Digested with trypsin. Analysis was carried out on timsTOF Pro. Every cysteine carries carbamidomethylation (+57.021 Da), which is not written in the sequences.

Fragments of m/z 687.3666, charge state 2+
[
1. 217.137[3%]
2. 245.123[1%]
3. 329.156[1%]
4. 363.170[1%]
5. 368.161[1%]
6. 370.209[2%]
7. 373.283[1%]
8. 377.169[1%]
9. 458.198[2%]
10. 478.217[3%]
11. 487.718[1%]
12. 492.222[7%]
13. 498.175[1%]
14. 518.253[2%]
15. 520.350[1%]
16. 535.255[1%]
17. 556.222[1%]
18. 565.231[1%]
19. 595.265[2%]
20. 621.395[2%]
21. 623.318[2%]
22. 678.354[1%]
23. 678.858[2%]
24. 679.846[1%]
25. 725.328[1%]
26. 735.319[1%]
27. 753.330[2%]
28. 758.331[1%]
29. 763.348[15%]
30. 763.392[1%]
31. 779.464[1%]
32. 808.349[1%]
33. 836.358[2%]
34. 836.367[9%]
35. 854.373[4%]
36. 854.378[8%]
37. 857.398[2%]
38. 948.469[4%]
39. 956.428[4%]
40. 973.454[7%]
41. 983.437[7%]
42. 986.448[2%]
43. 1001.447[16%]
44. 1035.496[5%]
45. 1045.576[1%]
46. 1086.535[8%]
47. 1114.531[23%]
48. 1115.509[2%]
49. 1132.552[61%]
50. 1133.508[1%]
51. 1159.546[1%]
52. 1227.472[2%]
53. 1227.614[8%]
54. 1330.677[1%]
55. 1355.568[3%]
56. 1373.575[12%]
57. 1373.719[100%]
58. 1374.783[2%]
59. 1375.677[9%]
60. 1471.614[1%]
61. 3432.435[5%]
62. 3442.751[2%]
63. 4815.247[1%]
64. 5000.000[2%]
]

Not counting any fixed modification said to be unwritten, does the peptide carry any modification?
No, there is none to report.

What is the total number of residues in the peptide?
Peptide length = 12 residues.

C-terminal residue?
Lysine [K].

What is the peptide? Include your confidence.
{"RGDEHSATFLIK": "high"}

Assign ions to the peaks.
- 329.156: b3
- 368.161: b7-H2O++
- 373.283: y3
- 377.169: b7++
- 458.198: b4
- 492.222: b9-H2O++
- 520.350: y4
- 595.265: b5
- 621.395: y5
- 678.354: parent-H2O++
- 678.858: parent-NH3++
- 735.319: b7-H2O
- 753.330: b7
- 779.464: y7
- 836.367: b8-H2O
- 854.373: b8
- 973.454: a9
- 983.437: b9-H2O
- 1001.447: b9
- 1045.576: y9
- 1086.535: a10
- 1114.531: b10
- 1227.614: b11
- 1373.719: parent

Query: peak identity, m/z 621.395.
Ion: y5. m/z: 621.395. Corresponds to the last 5 residues (TFLIK), charge 1+.